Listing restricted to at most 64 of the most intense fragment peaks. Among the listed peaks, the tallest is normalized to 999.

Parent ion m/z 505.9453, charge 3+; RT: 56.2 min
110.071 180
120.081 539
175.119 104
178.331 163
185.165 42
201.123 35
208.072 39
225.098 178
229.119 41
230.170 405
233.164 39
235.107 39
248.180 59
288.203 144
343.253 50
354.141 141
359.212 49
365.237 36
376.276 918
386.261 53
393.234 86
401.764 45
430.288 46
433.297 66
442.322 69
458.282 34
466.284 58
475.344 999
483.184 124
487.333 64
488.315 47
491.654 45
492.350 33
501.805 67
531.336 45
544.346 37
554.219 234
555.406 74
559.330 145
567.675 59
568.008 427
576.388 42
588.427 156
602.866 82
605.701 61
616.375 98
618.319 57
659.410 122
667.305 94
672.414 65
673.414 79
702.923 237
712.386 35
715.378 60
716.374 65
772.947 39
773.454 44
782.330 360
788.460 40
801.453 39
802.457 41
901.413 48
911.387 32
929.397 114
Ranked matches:
  [TMT6plex]-LSELEPGTGDLR - 90%
Precursor mass error: -0.2 ppm
Explained intensity: 14%
Backbone bonds with an ion: 8 of 11
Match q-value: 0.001
Neutral mass: 1514.814 Da
Order not fixed by the main ion series: G7-D10
Assignments: {"y1": 175.12, "tag ion": 230.17, "y2": 288.20, "b1": 343.25, "b2": 430.29, "a3": 531.34, "b3": 559.33, "y6": 618.32, "b4": 672.41, "y7": 715.38, "b5": 801.45}

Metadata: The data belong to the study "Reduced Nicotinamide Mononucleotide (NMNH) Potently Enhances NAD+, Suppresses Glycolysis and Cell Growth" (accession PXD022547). Species: Homo sapiens. The sample: material: cultured cells. Proteolysis was carried out with trypsin. Acquired on Orbitrap Fusion Lumos with HCD.